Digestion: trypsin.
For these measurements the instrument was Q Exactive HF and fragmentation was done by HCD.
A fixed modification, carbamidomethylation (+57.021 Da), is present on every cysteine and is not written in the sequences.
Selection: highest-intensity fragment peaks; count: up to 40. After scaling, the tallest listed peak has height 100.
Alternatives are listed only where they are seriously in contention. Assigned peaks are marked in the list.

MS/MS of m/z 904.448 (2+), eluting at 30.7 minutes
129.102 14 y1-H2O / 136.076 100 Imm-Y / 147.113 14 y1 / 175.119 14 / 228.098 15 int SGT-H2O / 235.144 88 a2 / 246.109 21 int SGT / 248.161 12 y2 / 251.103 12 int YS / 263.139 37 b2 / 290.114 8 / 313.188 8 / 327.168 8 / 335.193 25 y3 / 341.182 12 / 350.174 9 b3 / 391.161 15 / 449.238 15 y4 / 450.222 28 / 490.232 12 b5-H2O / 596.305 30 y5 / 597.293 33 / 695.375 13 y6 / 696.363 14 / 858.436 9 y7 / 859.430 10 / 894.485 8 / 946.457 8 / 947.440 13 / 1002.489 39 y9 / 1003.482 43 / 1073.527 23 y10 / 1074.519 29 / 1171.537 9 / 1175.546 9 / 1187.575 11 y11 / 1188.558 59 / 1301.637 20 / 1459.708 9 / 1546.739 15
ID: VYSGTLNAGSYVFNSTK, 0.99
Mods: none | Calculated mass: 1806.8788 Da | Matched intensity: 57% | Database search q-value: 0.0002 | Neutral mass: 1806.881 Da